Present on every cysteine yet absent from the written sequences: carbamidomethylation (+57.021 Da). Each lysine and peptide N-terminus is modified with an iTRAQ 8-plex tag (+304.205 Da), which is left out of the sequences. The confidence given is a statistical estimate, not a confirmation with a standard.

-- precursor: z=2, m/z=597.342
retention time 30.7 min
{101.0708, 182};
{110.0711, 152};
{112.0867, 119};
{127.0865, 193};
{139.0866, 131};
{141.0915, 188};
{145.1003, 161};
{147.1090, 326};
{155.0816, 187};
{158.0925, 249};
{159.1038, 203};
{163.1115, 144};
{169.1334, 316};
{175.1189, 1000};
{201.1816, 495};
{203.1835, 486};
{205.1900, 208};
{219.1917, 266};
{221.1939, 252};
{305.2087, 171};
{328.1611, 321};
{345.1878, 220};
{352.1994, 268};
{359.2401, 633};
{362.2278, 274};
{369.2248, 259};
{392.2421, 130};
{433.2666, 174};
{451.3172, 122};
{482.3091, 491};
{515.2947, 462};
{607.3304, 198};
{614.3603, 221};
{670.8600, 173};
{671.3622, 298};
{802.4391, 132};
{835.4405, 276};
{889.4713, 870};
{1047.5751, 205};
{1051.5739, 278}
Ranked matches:
- SSQLDALR | fairly high
Molecular formula: C43[13C]7H88N15[15N]O17 | Theoretical neutral mass: 1192.6719 Da | Share of listed intensity explained: 27% | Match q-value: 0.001 | From protein: Endoplasmic reticulum metallopeptidase 1 (ERMP1, A0A8C2Y0L2) | Measured neutral mass: 1192.669 Da | Order not shown by the fragments: S2-Q3, L4-D5, A6-L7
Identified fragments:
{101.0708, 182} imm Q;
{110.0711, 152} n/a;
{112.0867, 119} imm R-NH3;
{127.0865, 193} n/a;
{139.0866, 131} n/a;
{141.0915, 188} n/a;
{145.1003, 161} n/a;
{147.1090, 326} n/a;
{155.0816, 187} n/a;
{158.0925, 249} y1-NH3;
{159.1038, 203} n/a;
{163.1115, 144} n/a;
{169.1334, 316} n/a;
{175.1189, 1000} y1;
{201.1816, 495} n/a;
{203.1835, 486} n/a;
{205.1900, 208} n/a;
{219.1917, 266} n/a;
{221.1939, 252} n/a;
{305.2087, 171} cleaved tag;
{328.1611, 321} n/a;
{345.1878, 220} n/a;
{352.1994, 268} n/a;
{359.2401, 633} y3;
{362.2278, 274} n/a;
{369.2248, 259} n/a;
{392.2421, 130} b1;
{433.2666, 174} n/a;
{451.3172, 122} n/a;
{482.3091, 491} n/a;
{515.2947, 462} n/a;
{607.3304, 198} b3;
{614.3603, 221} n/a;
{670.8600, 173} n/a;
{671.3622, 298} n/a;
{802.4391, 132} y7;
{835.4405, 276} b5;
{889.4713, 870} n/a;
{1047.5751, 205} n/a;
{1051.5739, 278} n/a

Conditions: The specimen is from Capra hircus. Recorded for this sample: strain: Anhui white goat; material: ovary; itraq mix: prepubertal and pubertal ovaries. Digest: trypsin. These spectra were measured on Q Exactive HF.